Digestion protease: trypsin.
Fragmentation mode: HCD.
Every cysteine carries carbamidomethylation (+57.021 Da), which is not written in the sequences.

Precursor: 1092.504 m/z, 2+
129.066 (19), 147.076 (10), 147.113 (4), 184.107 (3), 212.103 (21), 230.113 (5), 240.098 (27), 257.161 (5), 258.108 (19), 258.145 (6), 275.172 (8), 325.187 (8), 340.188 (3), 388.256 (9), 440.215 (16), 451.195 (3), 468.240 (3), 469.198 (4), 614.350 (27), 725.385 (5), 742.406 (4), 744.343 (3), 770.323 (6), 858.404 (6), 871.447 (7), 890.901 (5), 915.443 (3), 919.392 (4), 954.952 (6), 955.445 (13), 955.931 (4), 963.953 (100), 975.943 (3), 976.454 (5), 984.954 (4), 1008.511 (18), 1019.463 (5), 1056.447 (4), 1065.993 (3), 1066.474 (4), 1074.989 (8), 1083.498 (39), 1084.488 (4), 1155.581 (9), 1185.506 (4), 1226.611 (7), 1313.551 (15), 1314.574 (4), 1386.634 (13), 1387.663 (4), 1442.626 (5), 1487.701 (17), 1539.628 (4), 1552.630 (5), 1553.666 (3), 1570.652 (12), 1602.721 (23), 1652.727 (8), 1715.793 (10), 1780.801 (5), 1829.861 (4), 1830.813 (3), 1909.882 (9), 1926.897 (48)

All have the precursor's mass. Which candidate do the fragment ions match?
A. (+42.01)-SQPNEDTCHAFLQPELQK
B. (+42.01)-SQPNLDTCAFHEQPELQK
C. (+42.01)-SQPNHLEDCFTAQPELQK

Candidate B. b and y ions with a match: 16 for A, 25 for B and 16 for C.

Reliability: firm
Annotated peaks:
y1+: 147.113
PN-CO internal: 184.107
PN internal: 212.103
a2+: 230.113
b2-H2O+: 240.098
y2-H2O+: 257.161
b2+: 258.108
y2-NH3+: 258.145
y2+: 275.172
PNL internal: 325.187
PEL internal: 340.188
y3+: 388.256
PNLD internal: 440.215
b4-H2O+: 451.195
b4+: 469.198
y5+: 614.350
y6-NH3+: 725.385
y6+: 742.406
y12++: 744.343
y14++: 858.404
y7+: 871.447
y15++: 915.443
y16-H2O++: 954.952
y16-NH3++: 955.445
y16++: 963.953
y8+: 1008.511
b17++: 1019.463
parent-H2O++: 1083.498
y9+: 1155.581
y10+: 1226.611
b11+: 1313.551
y11+: 1386.634
b12+: 1442.626
y12+: 1487.701
b13-H2O+: 1552.630
b13+: 1570.652
y13+: 1602.721
y14+: 1715.793
y15+: 1829.861
y16-NH3+: 1909.882
y16+: 1926.897